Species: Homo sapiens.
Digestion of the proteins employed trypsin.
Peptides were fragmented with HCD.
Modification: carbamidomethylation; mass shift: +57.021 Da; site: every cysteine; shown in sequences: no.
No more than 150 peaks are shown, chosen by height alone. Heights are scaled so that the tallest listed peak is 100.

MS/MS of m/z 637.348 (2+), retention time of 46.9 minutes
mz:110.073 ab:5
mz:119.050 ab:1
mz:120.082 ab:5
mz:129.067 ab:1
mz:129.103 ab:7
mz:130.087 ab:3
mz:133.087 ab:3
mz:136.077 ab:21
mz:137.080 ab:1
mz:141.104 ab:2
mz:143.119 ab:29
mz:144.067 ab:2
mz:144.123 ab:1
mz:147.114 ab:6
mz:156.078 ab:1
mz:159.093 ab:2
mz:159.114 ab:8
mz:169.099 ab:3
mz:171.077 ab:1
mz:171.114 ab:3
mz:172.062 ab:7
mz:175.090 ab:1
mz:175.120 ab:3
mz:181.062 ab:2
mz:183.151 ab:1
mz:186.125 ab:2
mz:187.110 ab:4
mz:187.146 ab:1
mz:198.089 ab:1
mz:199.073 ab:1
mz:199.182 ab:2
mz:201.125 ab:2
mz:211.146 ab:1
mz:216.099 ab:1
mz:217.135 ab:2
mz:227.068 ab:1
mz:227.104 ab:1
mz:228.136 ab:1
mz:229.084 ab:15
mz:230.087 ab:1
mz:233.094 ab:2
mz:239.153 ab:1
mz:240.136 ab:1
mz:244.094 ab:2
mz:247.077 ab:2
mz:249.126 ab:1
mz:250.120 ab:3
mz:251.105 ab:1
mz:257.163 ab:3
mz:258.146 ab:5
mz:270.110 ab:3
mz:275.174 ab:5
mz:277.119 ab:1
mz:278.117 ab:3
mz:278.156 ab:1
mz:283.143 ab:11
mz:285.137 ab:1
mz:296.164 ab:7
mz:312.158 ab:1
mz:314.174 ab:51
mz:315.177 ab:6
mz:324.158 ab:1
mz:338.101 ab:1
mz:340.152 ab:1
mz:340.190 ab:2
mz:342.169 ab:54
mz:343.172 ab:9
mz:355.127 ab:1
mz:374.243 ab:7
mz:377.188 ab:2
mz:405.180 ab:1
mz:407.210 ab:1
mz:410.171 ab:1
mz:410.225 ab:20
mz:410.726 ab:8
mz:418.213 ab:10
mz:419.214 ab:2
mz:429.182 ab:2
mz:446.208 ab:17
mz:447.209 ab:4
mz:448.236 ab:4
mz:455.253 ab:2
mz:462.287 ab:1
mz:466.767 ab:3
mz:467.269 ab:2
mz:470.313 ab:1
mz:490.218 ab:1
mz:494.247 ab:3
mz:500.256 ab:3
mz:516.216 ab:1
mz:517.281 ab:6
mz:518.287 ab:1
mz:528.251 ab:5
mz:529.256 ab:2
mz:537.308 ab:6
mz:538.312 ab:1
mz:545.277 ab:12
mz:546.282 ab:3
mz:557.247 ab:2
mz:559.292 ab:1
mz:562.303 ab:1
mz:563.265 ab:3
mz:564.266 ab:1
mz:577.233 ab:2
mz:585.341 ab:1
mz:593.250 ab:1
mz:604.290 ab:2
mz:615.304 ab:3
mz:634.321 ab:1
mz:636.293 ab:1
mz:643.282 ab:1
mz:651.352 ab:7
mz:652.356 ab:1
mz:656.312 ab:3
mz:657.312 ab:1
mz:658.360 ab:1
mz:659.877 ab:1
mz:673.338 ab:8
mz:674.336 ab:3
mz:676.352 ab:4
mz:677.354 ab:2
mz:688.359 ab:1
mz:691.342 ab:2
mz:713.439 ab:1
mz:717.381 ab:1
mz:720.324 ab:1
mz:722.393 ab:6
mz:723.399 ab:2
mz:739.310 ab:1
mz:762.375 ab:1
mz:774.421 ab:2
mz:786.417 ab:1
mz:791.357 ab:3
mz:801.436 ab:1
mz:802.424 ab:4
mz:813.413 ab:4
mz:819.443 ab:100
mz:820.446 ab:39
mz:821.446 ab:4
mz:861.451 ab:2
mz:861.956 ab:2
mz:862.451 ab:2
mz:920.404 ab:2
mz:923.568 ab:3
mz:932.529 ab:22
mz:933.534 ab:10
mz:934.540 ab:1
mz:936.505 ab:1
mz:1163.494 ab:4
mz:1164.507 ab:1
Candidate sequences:
* (ac)-EGIIPANYVQK: very high
PTMs: acetylation on the N-terminus; Matched intensity: 75%; Species: Homo sapiens; Neutral mass: 1272.681 Da
Marked peaks: y7 (819.443), b3 (342.169), a3 (314.174), y7 M+1 (820.446), internal GI-CO (143.119), y8 (932.529), imm(Y) (136.077), y7++ (410.225), internal PANY (446.208), b2 (229.084), internal PANYV (545.277), internal PAN (283.143), y8 M+1 (933.534), b3 M+1 (343.172), y7++ M+1 (410.726), internal PANYVQ (673.338), b1 (172.062), y5 (651.352), y1-H2O (129.103), y3 (374.243), y6 (722.393), a3 M+1 (315.177), y4 (537.308), y1 (147.114), y2 (275.174), y2-NH3 (258.146), y7 M+2 (821.446), internal PANY M+1 (447.209), y7-NH3 (802.424), internal NY-CO (250.120), internal PANYVQ M+1 (674.336), internal NY (278.117), internal PANYV M+1 (546.282), internal PA (169.099), y8++ (466.767), internal GI (171.114), y1-NH3 (130.087), y2-H2O (257.163), internal NYV (377.188), y6 M+1 (723.399), y8++ M+1 (467.269), internal PA-CO (141.104), b4 (455.253), a1 (144.067), imm(Y) M+1 (137.080), internal VQ (228.136), y8 M+2 (934.540), internal GI-CO M+1 (144.123), y5-NH3 (634.321), internal IP (211.146), y5 M+1 (652.356), internal IP-CO (183.151), b3-H2O (324.158), y4 M+1 (538.312), b2 M+1 (230.087)